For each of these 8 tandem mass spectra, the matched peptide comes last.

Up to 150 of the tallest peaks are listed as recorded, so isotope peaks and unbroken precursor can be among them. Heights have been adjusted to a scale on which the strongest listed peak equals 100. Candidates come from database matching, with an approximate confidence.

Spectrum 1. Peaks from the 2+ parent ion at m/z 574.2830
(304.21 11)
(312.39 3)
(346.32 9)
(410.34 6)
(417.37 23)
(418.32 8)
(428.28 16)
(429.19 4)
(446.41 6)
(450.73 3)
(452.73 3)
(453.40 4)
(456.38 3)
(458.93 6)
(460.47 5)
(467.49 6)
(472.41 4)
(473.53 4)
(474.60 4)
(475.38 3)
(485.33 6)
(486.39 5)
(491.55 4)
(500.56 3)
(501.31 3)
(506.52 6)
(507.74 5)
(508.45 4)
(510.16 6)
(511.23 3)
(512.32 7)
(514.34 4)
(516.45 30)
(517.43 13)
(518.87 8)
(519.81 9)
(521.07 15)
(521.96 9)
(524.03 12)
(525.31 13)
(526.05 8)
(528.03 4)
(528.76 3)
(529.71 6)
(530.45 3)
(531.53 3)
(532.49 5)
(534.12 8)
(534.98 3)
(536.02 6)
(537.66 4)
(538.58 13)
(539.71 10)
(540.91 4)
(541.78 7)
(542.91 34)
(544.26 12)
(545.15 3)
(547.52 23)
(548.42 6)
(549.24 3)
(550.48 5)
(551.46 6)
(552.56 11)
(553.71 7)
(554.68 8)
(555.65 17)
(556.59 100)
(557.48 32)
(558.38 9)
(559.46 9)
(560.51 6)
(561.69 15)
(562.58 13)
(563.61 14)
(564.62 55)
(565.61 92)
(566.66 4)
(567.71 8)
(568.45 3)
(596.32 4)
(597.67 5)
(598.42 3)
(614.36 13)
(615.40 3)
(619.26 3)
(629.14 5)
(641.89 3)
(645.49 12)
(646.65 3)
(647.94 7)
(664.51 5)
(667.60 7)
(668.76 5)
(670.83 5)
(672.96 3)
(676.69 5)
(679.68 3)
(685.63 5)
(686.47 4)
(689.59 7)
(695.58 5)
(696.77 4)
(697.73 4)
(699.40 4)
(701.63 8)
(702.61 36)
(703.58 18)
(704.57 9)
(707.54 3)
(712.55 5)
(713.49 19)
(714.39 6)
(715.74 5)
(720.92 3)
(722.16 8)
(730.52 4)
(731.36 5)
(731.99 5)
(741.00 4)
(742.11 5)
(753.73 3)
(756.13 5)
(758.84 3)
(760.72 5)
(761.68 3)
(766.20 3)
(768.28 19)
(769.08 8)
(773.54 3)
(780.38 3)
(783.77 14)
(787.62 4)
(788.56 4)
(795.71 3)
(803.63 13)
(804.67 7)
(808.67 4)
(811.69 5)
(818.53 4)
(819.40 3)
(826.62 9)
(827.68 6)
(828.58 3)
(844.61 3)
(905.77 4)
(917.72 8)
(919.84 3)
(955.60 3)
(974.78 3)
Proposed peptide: ETNTGEVIER (prob. 99%)
Intensity explained: 25%
Ions assigned:
* 304.21 = y2
* 417.37 = y3
* 428.28 = b4-18
* 485.33 = b5-18
* 516.45 = y4
* 517.43 = y4 isotope
* 565.61 = p-18^2+
* 614.36 = b6-18
* 645.49 = y5
* 646.65 = y5 isotope
* 702.61 = y6
* 703.58 = y6 isotope
* 713.49 = b7-18
* 803.63 = y7
* 804.67 = y7 isotope
* 844.61 = b8
* 917.72 = y8
* 955.60 = b9-18

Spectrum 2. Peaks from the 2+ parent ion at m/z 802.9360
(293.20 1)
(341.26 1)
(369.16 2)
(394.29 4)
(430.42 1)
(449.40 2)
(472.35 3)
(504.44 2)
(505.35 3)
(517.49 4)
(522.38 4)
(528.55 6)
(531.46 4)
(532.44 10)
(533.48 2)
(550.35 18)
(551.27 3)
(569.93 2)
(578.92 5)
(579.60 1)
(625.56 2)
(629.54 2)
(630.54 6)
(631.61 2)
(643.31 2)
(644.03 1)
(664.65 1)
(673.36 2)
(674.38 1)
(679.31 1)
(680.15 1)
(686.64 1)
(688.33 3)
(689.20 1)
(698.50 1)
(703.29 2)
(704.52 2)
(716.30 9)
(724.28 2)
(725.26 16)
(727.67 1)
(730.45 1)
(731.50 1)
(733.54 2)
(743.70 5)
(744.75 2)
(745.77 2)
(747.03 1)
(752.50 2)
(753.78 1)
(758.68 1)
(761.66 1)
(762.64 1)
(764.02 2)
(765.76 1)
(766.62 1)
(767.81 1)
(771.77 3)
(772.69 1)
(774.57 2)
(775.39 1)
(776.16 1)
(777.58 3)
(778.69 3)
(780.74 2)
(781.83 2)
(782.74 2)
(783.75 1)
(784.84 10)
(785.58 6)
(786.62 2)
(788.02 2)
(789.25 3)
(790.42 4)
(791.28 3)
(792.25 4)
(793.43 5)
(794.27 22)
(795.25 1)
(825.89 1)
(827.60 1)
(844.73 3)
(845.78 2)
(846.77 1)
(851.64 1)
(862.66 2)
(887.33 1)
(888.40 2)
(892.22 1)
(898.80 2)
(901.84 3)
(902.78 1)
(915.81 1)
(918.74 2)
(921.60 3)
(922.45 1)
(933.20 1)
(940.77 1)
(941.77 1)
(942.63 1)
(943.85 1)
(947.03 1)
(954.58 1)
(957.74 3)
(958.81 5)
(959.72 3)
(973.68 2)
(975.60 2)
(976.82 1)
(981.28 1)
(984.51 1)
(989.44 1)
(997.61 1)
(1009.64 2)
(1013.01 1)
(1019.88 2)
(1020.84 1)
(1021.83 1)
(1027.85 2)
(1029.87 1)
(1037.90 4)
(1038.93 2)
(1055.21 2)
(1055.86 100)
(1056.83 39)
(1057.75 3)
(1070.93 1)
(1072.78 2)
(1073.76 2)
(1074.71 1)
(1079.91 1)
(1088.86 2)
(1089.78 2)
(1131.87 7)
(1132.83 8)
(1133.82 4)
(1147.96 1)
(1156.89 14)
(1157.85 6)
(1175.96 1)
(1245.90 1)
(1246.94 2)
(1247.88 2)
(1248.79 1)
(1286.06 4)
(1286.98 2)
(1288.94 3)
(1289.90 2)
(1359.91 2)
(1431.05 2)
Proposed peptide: GVYETPGGTILSLAAR (prob. 99%)
Intensity explained: 56%
Ions assigned:
* 449.40 = b4
* 517.49 = y5
* 522.38 = a5
* 528.55 = y11^2+
* 532.44 = b5-18
* 533.48 = b5-18 isotope
* 550.35 = b5
* 551.27 = b5 isotope
* 629.54 = b6-18
* 630.54 = y6
* 631.61 = y6 isotope
* 704.52 = b7
* 716.30 = y14-18^2+
* 725.26 = y14^2+
* 743.70 = y7
* 744.75 = y7 isotope
* 794.27 = p-18^2+
* 844.73 = y8
* 845.78 = y8 isotope
* 901.84 = y9
* 902.78 = y9 isotope
* 957.74 = b10-18
* 958.81 = y10
* 959.72 = y10 isotope
* 1037.90 = y11-18
* 1038.93 = y11-18 isotope
* 1055.86 = y11
* 1056.83 = y11 isotope
* 1088.86 = b11
* 1089.78 = b11 isotope
* 1156.89 = y12
* 1288.94 = b13
* 1289.90 = b13 isotope
* 1359.91 = b14

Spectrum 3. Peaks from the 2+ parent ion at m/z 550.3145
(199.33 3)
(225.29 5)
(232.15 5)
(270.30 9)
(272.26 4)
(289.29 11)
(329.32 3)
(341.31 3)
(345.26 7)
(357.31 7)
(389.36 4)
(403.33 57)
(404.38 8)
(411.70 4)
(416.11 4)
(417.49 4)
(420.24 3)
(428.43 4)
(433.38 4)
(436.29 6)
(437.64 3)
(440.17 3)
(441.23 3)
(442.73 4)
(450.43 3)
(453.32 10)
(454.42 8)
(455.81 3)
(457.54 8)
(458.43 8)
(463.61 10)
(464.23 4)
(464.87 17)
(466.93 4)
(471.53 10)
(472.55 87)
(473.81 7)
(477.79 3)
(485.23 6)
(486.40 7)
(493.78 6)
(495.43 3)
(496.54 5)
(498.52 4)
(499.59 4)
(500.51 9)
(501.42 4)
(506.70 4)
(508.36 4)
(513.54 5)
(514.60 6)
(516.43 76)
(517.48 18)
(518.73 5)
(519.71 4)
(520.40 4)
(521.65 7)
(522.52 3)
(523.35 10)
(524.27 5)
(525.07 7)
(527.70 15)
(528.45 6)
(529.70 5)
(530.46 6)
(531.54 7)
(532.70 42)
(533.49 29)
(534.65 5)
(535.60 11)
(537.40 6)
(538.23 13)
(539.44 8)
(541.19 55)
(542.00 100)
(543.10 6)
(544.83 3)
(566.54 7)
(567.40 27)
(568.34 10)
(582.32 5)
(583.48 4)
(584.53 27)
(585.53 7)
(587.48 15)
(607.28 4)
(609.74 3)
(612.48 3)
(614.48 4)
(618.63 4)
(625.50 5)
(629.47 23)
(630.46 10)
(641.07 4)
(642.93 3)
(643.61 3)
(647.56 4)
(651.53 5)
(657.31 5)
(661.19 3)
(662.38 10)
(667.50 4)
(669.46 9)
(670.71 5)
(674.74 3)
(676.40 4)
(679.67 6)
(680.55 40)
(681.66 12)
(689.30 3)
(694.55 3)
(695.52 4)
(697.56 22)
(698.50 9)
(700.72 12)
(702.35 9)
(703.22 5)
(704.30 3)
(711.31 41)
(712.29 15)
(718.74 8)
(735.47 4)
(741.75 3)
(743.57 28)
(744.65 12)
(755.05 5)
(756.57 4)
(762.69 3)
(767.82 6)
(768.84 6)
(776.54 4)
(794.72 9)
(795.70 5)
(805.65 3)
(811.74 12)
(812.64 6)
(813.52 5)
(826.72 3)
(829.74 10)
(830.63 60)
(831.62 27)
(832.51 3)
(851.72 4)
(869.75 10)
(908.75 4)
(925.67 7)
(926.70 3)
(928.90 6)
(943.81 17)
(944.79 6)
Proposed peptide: GVLSNLLNNR (prob. 99%)
Intensity explained: 45%
Ions assigned:
* 270.30 = b3
* 289.29 = y2
* 329.32 = a4
* 357.31 = b4
* 403.33 = y3
* 404.38 = y3 isotope
* 453.32 = b5-18
* 471.53 = b5
* 472.55 = y8^2+
* 516.43 = y4
* 517.48 = y4 isotope
* 541.19 = p-18^2+
* 567.40 = b6-17
* 568.34 = b6-17 isotope
* 584.53 = b6
* 585.53 = b6 isotope
* 629.47 = y5
* 630.46 = y5 isotope
* 680.55 = b7-17
* 681.66 = b7-17 isotope
* 697.56 = b7
* 698.50 = b7 isotope
* 743.57 = y6
* 744.65 = y6 isotope
* 811.74 = b8
* 830.63 = y7
* 831.62 = y7 isotope
* 943.81 = y8
* 944.79 = y8 isotope

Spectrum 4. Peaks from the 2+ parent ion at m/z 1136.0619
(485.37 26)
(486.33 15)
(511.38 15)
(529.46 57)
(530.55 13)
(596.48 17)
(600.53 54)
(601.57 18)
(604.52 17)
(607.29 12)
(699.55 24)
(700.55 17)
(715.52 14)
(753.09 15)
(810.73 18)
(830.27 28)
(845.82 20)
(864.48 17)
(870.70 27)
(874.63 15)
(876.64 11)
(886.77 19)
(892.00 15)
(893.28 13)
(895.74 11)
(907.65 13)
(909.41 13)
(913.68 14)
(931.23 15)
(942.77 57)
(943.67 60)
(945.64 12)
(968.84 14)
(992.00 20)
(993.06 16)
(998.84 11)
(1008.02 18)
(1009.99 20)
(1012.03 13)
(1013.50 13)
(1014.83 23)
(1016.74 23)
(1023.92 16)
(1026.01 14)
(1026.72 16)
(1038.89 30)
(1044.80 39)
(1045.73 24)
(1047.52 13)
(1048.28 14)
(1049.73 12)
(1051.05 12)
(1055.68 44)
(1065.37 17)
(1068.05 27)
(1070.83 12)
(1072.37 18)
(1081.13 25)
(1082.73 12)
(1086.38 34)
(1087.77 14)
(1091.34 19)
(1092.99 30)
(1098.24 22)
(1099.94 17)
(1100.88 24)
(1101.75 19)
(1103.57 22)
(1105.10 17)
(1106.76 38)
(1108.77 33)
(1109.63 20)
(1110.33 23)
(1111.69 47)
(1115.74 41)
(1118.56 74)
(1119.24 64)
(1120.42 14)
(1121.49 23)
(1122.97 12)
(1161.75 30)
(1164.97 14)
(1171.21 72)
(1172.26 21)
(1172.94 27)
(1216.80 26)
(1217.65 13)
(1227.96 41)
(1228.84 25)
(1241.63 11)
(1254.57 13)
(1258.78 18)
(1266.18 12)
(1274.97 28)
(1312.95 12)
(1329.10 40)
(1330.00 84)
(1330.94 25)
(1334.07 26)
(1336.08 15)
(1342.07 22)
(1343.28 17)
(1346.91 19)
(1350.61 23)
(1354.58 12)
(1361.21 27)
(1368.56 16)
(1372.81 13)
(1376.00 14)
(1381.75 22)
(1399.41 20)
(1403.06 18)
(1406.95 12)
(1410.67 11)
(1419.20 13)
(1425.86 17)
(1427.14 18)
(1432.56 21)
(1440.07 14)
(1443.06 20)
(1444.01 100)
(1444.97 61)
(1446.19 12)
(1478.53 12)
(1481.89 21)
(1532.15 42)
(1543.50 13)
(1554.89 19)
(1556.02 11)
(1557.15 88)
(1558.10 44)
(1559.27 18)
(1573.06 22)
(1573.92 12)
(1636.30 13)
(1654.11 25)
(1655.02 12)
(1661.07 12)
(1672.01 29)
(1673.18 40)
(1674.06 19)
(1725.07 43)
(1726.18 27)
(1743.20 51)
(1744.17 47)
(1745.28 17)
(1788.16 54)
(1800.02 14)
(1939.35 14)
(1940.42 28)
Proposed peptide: AIDGDGWLDTGDLGWVAPVWK (prob. 99%)
Intensity explained: 35%
Ions assigned:
* 529.46 = b6 or y4
* 600.53 = y5
* 601.57 = y5 isotope
* 699.55 = y6
* 715.52 = b7
* 810.73 = b8-18
* 942.77 = y8
* 943.67 = b9
* 1026.72 = b10-18
* 1044.80 = b10
* 1045.73 = b10 isotope
* 1055.68 = y9
* 1216.80 = b12
* 1217.65 = b12 isotope
* 1227.96 = y11
* 1228.84 = y11 isotope
* 1329.10 = y12
* 1330.00 = b13
* 1330.94 = b13 isotope
* 1444.01 = y13
* 1444.97 = y13 isotope
* 1554.89 = b15-18
* 1556.02 = b15-18 isotope
* 1557.15 = y14
* 1558.10 = y14 isotope
* 1573.06 = b15
* 1573.92 = b15 isotope
* 1654.11 = b16-18
* 1655.02 = b16-18 isotope
* 1672.01 = b16
* 1725.07 = b17-18
* 1726.18 = b17-18 isotope
* 1743.20 = y15
* 1744.17 = y15 isotope
* 1800.02 = y16

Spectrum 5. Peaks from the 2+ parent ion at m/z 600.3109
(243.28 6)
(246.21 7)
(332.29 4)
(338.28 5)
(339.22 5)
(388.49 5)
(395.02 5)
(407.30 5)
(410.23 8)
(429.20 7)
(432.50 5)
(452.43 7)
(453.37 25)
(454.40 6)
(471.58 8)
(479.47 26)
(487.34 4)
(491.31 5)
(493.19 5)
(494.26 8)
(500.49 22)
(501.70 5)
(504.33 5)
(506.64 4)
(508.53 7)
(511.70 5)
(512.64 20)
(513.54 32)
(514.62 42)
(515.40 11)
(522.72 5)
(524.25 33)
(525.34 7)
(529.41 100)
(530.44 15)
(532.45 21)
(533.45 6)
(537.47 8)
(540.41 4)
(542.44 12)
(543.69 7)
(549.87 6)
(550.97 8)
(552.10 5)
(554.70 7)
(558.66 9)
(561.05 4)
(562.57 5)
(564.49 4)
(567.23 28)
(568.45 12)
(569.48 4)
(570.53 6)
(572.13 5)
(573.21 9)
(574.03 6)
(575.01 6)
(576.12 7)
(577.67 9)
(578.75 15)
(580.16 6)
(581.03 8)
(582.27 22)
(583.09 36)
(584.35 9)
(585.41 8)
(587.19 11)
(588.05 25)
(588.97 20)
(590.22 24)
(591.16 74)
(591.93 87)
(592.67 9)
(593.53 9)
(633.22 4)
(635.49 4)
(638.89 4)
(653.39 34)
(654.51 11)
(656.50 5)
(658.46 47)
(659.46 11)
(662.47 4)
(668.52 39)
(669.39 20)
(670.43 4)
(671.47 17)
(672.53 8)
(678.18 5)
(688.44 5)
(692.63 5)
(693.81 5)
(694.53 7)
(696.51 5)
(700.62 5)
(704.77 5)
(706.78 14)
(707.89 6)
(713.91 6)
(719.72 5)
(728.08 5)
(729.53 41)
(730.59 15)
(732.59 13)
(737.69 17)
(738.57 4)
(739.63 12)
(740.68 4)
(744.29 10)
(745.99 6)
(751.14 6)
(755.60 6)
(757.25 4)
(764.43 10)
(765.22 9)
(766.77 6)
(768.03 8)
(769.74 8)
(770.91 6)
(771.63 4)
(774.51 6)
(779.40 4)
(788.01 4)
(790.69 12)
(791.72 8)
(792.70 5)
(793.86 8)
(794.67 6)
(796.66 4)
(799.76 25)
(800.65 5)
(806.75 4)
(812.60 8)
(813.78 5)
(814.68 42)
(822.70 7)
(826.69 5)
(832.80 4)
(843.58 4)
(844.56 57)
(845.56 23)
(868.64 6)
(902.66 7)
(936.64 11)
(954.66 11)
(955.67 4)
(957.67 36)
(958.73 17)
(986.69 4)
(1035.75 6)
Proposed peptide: ELLDAEPGEVK (prob. 99%)
Intensity explained: 31%
Ions assigned:
* 243.28 = b2
* 246.21 = y2
* 453.37 = b4-18
* 454.40 = b4-18 isotope
* 479.47 = y9^2+
* 529.41 = y5
* 530.44 = y5 isotope
* 542.44 = b5
* 591.16 = p-18^2+
* 658.46 = y6
* 659.46 = y6 isotope
* 671.47 = b6
* 672.53 = b6 isotope
* 729.53 = y7
* 730.59 = y7 isotope
* 844.56 = y8
* 845.56 = y8 isotope
* 936.64 = b9-18
* 954.66 = b9
* 955.67 = b9 isotope
* 957.67 = y9
* 958.73 = y9 isotope

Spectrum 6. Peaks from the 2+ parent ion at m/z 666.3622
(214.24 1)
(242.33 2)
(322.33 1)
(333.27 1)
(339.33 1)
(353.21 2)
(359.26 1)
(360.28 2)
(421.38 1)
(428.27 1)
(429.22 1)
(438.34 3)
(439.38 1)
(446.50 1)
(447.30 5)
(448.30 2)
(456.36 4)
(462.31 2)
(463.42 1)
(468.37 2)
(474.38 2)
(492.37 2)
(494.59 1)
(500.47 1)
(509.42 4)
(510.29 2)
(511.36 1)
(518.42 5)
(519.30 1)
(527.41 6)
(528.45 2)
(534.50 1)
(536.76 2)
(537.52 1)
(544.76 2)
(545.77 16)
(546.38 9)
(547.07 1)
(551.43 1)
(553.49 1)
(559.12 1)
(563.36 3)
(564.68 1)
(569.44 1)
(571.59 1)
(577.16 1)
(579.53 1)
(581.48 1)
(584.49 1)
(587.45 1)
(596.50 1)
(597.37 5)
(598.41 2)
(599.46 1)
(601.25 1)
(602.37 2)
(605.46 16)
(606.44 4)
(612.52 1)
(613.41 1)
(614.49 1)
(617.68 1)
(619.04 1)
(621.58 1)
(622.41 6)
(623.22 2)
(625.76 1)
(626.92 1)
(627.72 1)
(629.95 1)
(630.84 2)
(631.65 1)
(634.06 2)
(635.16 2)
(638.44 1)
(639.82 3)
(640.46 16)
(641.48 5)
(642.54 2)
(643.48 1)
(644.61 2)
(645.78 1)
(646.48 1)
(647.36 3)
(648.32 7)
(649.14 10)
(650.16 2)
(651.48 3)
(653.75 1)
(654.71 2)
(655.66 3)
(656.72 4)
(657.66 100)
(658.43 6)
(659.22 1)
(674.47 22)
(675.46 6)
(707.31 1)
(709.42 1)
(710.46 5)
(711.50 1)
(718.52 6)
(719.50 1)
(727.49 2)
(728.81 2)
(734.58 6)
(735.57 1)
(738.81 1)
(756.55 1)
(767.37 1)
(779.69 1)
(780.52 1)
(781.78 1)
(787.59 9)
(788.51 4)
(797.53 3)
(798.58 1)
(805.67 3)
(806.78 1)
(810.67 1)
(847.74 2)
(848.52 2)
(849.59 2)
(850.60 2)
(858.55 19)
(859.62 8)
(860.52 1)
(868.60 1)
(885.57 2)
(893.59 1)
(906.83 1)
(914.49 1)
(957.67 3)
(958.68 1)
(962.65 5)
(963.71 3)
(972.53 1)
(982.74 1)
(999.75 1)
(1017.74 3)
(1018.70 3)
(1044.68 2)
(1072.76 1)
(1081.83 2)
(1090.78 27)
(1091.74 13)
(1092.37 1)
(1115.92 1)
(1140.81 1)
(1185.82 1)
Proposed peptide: QLPSTASSNLVSK (prob. 95%)
Intensity explained: 39%
Ions assigned:
* 509.42 = b5-18
* 527.41 = b5
* 528.45 = b5 isotope
* 545.77 = y11^2+
* 647.36 = y6
* 657.66 = p-18^2+
* 734.58 = y7
* 735.57 = y7 isotope
* 787.59 = y8-18
* 805.67 = y8
* 806.78 = y8 isotope
* 858.55 = a9
* 1090.78 = y11
* 1091.74 = y11 isotope

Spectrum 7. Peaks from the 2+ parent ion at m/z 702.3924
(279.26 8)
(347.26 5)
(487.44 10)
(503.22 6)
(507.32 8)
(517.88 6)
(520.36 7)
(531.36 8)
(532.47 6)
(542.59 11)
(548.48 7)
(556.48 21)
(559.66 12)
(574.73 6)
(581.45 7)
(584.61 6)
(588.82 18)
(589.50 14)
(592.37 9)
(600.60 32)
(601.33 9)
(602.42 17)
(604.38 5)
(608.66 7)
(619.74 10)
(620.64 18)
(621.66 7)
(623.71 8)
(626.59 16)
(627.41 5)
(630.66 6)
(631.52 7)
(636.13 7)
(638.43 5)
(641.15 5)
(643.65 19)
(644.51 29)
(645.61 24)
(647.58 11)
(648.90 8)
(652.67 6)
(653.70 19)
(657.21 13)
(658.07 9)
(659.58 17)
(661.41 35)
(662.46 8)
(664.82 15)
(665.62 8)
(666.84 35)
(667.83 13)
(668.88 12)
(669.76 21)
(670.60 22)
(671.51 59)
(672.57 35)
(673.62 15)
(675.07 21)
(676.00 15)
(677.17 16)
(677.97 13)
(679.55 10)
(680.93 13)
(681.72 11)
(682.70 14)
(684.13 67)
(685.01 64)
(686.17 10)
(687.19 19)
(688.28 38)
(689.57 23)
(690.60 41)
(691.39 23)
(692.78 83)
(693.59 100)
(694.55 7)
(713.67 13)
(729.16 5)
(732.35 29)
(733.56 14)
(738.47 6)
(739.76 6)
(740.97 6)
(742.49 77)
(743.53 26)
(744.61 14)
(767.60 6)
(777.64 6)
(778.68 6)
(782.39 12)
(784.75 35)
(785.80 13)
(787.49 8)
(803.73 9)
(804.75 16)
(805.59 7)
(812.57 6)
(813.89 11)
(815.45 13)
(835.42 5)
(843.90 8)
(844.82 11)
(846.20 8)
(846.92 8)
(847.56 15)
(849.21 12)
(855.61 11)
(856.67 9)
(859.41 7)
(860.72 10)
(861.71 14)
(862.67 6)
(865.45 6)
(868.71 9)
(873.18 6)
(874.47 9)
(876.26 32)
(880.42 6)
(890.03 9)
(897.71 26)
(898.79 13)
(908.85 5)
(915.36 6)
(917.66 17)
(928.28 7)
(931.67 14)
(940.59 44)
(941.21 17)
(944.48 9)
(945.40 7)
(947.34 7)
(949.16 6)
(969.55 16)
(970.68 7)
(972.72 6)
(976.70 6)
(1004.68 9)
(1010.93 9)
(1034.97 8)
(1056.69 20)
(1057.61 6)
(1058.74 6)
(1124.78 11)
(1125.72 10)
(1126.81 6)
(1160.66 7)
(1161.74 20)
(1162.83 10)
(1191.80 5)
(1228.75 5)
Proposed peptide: GGGPTHLAILSQPR (prob. 99%)
Intensity explained: 15%
Ions assigned:
* 487.44 = y4
* 507.32 = b6
* 600.60 = y5
* 602.42 = b7-18
* 693.59 = p-18^2+
* 713.67 = y6
* 767.60 = y7-17
* 784.75 = y7
* 785.80 = y7 isotope
* 804.75 = b9
* 805.59 = b9 isotope
* 897.71 = y8
* 898.79 = y8 isotope
* 917.66 = b10
* 1004.68 = b11
* 1034.97 = y9

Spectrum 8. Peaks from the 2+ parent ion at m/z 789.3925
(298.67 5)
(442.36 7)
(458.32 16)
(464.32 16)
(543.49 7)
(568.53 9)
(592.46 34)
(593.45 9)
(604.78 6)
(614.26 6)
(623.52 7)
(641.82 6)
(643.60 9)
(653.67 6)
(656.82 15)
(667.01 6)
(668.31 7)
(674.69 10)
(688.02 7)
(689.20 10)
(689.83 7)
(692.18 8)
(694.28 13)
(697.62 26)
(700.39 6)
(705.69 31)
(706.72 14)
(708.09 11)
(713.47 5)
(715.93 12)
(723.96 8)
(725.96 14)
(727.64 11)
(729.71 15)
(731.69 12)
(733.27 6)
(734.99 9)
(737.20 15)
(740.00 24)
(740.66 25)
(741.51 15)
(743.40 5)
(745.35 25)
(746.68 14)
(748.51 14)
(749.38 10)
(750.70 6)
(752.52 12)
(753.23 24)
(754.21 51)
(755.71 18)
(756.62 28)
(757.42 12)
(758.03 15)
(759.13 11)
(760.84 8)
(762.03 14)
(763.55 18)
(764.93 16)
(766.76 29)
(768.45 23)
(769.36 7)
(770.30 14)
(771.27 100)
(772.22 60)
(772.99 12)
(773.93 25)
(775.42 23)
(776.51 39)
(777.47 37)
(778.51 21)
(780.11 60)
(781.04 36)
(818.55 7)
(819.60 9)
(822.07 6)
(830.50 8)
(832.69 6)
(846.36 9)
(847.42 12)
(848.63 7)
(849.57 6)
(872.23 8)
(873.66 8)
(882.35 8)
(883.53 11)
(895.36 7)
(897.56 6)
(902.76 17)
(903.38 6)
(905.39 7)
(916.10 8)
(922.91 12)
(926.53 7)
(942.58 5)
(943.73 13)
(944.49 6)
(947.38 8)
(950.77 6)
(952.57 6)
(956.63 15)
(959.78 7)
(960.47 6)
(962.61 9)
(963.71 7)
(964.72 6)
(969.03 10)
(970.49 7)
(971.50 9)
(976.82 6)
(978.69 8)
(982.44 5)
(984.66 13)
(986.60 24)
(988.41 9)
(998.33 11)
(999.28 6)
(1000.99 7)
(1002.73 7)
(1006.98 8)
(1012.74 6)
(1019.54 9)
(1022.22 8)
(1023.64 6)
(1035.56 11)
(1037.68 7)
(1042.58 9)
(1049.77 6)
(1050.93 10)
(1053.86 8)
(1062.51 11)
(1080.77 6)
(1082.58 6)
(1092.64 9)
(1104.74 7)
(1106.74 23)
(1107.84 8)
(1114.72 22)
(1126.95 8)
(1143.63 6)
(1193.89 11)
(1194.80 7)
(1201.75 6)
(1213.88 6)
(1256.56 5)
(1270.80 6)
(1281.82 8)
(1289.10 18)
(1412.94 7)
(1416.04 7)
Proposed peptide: AILSSGSDAALQSSDR (prob. 99%)
Intensity explained: 23%
Ions assigned:
* 464.32 = y4
* 592.46 = y5
* 593.45 = y5 isotope
* 697.62 = y14^2+
* 705.69 = y6
* 706.72 = y6 isotope
* 713.47 = b8-18
* 731.69 = b8
* 754.21 = y15^2+
* 776.51 = y7
* 780.11 = p-18^2+
* 847.42 = y8
* 873.66 = b10
* 962.61 = y9
* 986.60 = b11
* 1049.77 = y10
* 1106.74 = y11
* 1107.84 = y11 isotope
* 1114.72 = b12
* 1193.89 = y12
* 1194.80 = y12 isotope
* 1201.75 = b13
* 1270.80 = b14-18

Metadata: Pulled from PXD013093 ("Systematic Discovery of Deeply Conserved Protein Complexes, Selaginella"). The sample derives from Selaginella moellendorffii. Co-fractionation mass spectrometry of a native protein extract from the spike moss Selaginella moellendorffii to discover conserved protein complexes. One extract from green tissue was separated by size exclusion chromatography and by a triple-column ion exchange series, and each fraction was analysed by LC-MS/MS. Peptides were produced with trypsin as the protease. MS/MS acquired on Orbitrap Fusion Lumos. Fragment m/z values are accurate only to about 0.5.